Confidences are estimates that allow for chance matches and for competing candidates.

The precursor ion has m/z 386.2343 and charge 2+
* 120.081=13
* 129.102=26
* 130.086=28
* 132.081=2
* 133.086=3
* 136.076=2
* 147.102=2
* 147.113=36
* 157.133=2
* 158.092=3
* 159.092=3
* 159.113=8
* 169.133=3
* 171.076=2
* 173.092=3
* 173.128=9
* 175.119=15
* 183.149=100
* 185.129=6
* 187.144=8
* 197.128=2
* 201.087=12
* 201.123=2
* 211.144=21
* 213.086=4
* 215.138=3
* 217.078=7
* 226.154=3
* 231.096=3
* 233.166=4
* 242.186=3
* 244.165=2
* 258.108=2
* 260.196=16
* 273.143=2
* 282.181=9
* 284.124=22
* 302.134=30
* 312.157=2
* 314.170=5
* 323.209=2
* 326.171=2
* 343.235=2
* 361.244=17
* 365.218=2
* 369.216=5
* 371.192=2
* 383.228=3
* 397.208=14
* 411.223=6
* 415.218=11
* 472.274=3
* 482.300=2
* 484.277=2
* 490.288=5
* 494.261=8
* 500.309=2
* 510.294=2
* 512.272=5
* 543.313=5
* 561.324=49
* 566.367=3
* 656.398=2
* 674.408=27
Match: PIAETIK - very high
Modified residues: none | Cleavages seen: 6 of 6 | Protein: Lamina-associated polypeptide 2, isoforms beta/delta/epsilon/gamma (Tmpo, Q61029) | Residues the ladder does not order: none
Interpreted peaks: a2 (183.149); y5 (561.324); y1 (147.113); AET internal (302.134); y1-NH3 (130.086); y6 (674.408); y1-H2O (129.102); AET-H2O internal (284.124); b2 (211.144); y3 (361.244); y2 (260.196); AE internal (201.087); IAET internal (415.218); b3 (282.181); TI-CO internal (187.144); b5-H2O (494.261); b4 (411.223); IA internal (185.129); b5 (512.272); y5-H2O (543.313); y4 (490.288); IAE internal (314.170); ET-H2O internal (213.086); y4-H2O (472.274); ET internal (231.096); AE-CO internal (173.092); a4 (383.228); TI internal (215.138); y2-H2O (242.186); IA-CO internal (157.133); TI-H2O internal (197.128); y6-H2O (656.398); a5 (484.277); y3-H2O (343.235)

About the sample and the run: Origin (species): Mus musculus. Cleavage enzyme: trypsin. For these measurements the instrument was Q Exactive and fragmentation was done by HCD.